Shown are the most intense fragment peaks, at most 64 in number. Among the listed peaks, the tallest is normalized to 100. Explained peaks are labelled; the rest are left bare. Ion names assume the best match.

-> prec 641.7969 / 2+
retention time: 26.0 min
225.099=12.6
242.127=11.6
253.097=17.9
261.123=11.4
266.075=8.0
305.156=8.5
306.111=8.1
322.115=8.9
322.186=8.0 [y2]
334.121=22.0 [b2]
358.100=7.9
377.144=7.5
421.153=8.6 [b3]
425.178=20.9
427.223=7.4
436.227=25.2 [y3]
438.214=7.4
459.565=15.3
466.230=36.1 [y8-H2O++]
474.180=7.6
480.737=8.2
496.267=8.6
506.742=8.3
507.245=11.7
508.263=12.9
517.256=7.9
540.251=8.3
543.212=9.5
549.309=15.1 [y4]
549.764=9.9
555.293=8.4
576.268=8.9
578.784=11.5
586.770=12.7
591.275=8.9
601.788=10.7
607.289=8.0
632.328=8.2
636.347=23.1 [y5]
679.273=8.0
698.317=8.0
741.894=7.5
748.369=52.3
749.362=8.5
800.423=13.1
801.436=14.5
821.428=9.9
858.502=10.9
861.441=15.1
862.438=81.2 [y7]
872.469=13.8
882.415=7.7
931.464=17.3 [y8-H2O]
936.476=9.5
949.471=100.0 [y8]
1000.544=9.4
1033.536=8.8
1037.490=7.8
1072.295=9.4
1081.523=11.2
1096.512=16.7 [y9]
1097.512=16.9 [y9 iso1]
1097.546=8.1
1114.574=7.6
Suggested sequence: WM(+15.99)SPESINFR
Certainty: 99%
PTMs: oxidation on M2; Chemical formula: C57H83N15O17S; Intensity explained: 40%; Organism: Mus musculus; Stretches of unproven order: P4-E5, F9-R10

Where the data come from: Organism(s): Mus musculus. For digestion, trypsin was used. Spectrometer: timsTOF Pro 2.